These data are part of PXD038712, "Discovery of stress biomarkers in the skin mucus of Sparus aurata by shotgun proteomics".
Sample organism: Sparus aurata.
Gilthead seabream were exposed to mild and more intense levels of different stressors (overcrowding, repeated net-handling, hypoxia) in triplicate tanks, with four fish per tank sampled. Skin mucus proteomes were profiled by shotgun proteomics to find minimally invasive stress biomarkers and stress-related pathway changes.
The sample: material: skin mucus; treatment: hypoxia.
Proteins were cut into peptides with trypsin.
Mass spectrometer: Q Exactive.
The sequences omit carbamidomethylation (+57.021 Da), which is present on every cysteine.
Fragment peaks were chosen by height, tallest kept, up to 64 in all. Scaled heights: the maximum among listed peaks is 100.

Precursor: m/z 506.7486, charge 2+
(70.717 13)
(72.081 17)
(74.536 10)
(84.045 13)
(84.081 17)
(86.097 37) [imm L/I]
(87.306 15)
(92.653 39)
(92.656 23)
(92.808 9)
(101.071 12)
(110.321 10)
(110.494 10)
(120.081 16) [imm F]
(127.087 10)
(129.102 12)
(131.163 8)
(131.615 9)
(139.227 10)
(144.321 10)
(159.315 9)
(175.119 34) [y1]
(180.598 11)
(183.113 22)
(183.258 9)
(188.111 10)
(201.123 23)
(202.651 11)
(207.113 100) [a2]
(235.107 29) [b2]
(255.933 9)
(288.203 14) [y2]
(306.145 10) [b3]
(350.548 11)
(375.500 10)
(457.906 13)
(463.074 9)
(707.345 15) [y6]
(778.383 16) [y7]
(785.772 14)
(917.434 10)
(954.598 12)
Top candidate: SFAASTCIR
How sure: 95%
Alternative assignments: none
Elemental formula: C42H69N13O14S; Monoisotopic mass: 1011.4808 Da; Precursor error: +1.9 ppm; Share of listed intensity explained: 38%; Species: Sparus aurata; Observed mass: 1011.483 Da